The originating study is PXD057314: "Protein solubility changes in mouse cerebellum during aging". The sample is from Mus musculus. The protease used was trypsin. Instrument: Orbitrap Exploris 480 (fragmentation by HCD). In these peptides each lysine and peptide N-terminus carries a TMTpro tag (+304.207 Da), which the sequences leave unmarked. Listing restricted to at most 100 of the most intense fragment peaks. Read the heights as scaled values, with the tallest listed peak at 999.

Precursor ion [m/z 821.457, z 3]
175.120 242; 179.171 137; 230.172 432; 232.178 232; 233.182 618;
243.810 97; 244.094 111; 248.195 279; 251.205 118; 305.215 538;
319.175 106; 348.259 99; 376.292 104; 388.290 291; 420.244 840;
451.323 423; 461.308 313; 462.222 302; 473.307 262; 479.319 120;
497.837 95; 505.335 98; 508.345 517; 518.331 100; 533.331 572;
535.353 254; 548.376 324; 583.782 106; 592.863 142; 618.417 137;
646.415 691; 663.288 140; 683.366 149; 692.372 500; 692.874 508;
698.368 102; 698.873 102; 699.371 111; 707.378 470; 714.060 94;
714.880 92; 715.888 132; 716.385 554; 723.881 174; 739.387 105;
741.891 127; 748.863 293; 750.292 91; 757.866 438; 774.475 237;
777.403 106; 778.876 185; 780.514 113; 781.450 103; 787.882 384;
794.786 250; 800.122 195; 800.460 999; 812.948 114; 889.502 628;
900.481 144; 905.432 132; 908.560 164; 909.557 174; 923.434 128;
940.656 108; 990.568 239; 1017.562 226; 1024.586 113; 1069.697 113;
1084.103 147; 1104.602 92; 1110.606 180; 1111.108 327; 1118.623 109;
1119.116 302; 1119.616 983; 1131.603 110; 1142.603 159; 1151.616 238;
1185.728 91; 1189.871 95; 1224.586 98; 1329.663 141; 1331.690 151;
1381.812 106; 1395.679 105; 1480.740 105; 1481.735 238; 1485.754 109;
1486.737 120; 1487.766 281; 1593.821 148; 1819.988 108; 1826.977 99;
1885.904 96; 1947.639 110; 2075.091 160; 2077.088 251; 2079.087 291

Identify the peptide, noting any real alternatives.
DLIQDQNM(ox)DEKGK, 99%

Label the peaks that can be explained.
305.215 [whole tag], 420.244 [b1], 451.323 [y1], 505.335 [a2], 508.345 [y2], 533.331 [b2], 535.353 [y4²⁺], 592.863 [y5²⁺], 618.417 [a3], 646.415 [b3], 774.475 [b4], 800.122 [parent-CH4SO³⁺], 889.502 [b5], 940.656 [y3], 1017.562 [b6], 1069.697 [y4], 1131.603 [b7], 1329.663 [b9-CH4SO], 1381.812 [y7-CH4SO]